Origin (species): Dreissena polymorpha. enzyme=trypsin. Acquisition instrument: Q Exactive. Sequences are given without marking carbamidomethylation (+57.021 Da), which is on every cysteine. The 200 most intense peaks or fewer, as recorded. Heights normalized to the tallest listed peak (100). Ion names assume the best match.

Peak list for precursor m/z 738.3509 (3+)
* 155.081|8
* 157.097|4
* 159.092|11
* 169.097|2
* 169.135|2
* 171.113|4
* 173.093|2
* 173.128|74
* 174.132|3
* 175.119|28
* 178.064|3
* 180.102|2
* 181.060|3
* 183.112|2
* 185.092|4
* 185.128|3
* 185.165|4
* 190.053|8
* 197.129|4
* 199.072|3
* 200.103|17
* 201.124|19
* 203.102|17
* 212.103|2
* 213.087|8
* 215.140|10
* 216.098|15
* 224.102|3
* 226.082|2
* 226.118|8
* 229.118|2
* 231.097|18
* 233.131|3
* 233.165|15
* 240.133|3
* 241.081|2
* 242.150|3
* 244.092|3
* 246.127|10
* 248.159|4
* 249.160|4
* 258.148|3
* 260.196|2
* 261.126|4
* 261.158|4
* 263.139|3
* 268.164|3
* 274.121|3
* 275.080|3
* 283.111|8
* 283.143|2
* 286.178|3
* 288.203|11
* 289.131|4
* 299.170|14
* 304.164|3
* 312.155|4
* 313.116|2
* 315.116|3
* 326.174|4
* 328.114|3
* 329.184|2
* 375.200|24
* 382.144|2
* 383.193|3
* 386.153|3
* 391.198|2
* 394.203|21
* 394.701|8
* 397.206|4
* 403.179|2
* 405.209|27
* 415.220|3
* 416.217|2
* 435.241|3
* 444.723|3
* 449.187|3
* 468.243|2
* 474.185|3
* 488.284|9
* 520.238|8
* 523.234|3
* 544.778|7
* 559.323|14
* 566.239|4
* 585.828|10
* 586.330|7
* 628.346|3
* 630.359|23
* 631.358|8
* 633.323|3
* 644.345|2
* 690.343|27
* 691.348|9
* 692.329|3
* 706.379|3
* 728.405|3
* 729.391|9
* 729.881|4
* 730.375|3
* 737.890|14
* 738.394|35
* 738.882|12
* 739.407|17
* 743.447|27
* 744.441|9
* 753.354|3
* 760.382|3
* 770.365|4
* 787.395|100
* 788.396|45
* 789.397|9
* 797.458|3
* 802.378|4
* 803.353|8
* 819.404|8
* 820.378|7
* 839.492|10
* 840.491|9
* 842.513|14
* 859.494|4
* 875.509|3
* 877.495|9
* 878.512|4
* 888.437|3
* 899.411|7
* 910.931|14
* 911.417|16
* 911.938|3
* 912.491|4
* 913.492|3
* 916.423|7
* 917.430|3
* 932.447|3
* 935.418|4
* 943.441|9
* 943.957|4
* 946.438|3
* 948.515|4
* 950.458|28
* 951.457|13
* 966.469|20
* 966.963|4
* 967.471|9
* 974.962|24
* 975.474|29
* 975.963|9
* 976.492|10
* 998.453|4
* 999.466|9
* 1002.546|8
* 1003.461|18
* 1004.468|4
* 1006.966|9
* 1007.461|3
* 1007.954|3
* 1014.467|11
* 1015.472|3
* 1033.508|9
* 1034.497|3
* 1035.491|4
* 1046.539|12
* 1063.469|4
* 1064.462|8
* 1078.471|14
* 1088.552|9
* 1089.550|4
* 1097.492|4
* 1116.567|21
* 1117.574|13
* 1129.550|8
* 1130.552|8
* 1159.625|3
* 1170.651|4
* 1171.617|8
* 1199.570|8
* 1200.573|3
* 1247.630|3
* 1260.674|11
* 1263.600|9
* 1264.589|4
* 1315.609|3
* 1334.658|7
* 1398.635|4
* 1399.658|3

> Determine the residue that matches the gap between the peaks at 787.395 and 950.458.
They sit 163.063 apart, and that matches tyrosine (Y) (residue mass 163.063).

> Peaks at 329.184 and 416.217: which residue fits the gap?
That is a gap of 87.033, so it matches serine (S) (residue mass 87.032).

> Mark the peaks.
175.119: y1 +R, 304.164: y2 +E, 405.209: y3 +T, 520.238: y4 +D, 633.323: y5 +L, 690.343: y6 +G, 787.395: y7 +P, 394.203: y7²⁺, 950.458: y8 +Y, 1097.492: y9 +M[Oxidation], 899.411: y15²⁺, 1006.966: y17²⁺ +QS, 201.124: b2 +SI, 329.184: b3 +Q, 416.217: b4 +S, 946.438: b8, 1003.461: b9 +G, 1263.600: b11 +LM[Oxidation], 770.365: y7-NH3, 932.447: y8-H2O, 974.962: y17-CH4SO²⁺, 998.453: y17-NH3²⁺, 183.112: b2-H2O, 312.155: b3-NH3, 753.354: b13-H2O²⁺, 173.128: a2, 975.474: a9, 268.164: internal PGL, 383.193: internal PGLD, 174.132: a2 iso1, 394.701: y7²⁺ iso1, 691.348: y6 iso1, 788.396: y7 iso1, 789.397: y7 iso2, 951.457: y8 iso1, 1004.468: b9 iso1, 1007.461: y17²⁺ iso1, 1007.954: y17²⁺ iso2

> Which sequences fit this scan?
- SIQSDRVCGLM[Oxidation]YPGLDTER - firm